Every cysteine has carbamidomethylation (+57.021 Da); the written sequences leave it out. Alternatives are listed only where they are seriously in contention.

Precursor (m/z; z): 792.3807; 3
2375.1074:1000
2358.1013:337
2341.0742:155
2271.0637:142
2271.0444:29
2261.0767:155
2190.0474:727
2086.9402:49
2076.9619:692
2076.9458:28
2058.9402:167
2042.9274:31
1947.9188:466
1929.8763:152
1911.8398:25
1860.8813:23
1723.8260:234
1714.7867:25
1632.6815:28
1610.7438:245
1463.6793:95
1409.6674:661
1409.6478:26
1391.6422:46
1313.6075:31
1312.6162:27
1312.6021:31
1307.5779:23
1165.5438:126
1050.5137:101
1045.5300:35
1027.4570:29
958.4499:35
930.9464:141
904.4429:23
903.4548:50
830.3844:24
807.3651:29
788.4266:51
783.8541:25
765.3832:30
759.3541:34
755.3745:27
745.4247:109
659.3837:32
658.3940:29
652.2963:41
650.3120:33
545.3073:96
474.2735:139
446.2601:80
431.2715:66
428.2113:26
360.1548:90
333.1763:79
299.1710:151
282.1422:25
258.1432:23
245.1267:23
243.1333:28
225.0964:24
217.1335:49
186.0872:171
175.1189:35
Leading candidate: NALESHIFGVRDEMNSELGEK
P(correct): 99%
Formula: C100H159N29O36S; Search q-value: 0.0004; Source protein: Hypoxia up-regulated protein 1 (NEMVEDRAFT_v1g172038, A7SM46); Organism: Nematostella vectensis; Measured neutral mass: 2374.120 Da; Order not fixed by the main ion series: G9-V10, R11-E17, G19-K21
Identified fragments: 333.1763 (y3), 446.2601 (y4), 1307.5779 (y11), 1463.6793 (y13), 1610.7438 (y14), 1723.8260 (y15), 1860.8813 (y16), 930.9464 (y16++), 1947.9188 (y17), 2076.9619 (y18), 2190.0474 (y19), 2261.0767 (y20), 186.0872 (b2), 299.1710 (b3), 428.2113 (b4), 652.2963 (b6), 765.3832 (b7), 1929.8763 (b17), 258.1432 (y2-H2O), 759.3541 (y7-NH3), 2058.9402 (y18-H2O), 282.1422 (b3-NH3), 1911.8398 (b17-H2O), 225.0964 (int. SH), 243.1333 (int. LE)

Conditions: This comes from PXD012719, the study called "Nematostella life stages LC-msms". Sample from Nematostella vectensis. Proteolysis was carried out with trypsin. Spectra were acquired on Q Exactive. Fragments with a clear isotope pattern were recalculated as singly charged ions.